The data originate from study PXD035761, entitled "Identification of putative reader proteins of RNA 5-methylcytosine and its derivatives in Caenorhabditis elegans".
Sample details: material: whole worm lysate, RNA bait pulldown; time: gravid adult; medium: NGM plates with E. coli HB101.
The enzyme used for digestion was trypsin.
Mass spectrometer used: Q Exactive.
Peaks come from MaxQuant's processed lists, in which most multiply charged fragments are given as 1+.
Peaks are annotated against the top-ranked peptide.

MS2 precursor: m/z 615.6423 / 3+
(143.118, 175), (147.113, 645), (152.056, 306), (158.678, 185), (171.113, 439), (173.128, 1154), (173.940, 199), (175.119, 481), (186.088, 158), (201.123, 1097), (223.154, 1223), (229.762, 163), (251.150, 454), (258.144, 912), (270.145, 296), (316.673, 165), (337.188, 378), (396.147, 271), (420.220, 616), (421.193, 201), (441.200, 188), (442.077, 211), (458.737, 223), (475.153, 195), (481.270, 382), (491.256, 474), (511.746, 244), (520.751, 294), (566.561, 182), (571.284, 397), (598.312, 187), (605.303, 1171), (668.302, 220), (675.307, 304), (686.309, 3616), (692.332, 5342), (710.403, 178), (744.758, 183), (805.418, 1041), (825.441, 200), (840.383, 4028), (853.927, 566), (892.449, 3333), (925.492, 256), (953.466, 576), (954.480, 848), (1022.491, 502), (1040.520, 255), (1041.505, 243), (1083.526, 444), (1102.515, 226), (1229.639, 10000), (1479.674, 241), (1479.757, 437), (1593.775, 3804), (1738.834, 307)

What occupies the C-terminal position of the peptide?
The residue is arginine (R).

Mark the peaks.
175.119  y1+ +R
420.220  y4+ +SAS
491.256  y5+ +A
605.303  y6+ +N
692.332  y7+ +S
805.418  y8+ +L
892.449  y9+ +S
571.284  b5+
686.309  b6+ +D
840.383  b8+ +PG
953.466  b9+ +I
520.751  b10++ +S
675.307  y7-NH3+
668.302  b6-H2O+
1022.491  b10-H2O+
511.746  b10-H2O++
143.118  internal GI-CO
171.113  internal GI
173.128  internal IS-CO
186.088  internal NA
201.123  internal IS
258.144  internal GIS

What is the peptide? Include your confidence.
1. DRLDADPGISLSNASASR - 99%

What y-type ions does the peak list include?
y1, y4, y5, y6, y7, y8 and y9.

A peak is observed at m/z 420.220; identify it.
Peak m/z 420.220 -> y4+: the last 4 residues (SASR), charge 1+.